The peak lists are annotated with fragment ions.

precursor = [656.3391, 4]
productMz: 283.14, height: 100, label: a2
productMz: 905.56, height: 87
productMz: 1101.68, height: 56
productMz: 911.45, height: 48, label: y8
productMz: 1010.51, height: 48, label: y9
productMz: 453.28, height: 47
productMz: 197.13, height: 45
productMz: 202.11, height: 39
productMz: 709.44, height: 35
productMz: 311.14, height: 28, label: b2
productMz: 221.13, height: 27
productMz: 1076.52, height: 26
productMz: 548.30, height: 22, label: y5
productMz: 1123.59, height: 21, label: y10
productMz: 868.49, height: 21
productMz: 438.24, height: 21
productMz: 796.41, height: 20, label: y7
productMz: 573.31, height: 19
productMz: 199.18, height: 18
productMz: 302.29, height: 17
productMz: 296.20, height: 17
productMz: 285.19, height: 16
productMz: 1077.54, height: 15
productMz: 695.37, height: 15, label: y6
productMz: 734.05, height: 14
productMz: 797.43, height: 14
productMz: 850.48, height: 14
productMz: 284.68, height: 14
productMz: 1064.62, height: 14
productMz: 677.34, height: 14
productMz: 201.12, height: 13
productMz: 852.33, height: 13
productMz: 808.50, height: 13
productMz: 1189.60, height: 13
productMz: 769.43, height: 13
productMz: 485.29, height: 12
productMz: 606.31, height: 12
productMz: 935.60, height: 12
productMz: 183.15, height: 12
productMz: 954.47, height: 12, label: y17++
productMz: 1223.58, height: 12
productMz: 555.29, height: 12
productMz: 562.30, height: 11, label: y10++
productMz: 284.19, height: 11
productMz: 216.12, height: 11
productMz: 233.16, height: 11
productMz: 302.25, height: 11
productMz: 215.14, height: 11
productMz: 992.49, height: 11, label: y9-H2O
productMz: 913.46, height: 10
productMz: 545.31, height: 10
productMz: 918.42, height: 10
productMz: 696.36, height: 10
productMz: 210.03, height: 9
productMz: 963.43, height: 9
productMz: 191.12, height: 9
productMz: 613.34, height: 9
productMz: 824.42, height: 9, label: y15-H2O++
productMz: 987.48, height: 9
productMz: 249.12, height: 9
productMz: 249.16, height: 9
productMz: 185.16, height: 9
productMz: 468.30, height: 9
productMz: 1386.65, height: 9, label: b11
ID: YFIYKIENDAEIIVDTFGDKTK
Reliability: fairly confident
Precursor error: +0.3 ppm
Explained intensity: 28%
Source protein: ADF-H domain-containing protein (Esi_0349_0021, D7FYP5)
Protein positions: 29-50
Protein's organism: Ectocarpus siliculosus
Precursor neutral mass: 2621.327 Da
Probable co-eluting peptide: AFGPSLPVVPVPVAGALHLK/3 at m/z 657.06, with y8 808.50, b9 868.49, y9 905.56, y11 1101.68

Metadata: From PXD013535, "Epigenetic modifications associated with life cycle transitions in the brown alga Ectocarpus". The sample is from Ectocarpus siliculosus. Conditions of this sample: strain: Ec32; material: histones from isolated nuclei; extract: acid-extracted histones, SDS-PAGE gel band, protease digest. Digestion enzyme: trypsin. Tandem mass spectra were obtained on Q Exactive HF-X by means of HCD fragmentation.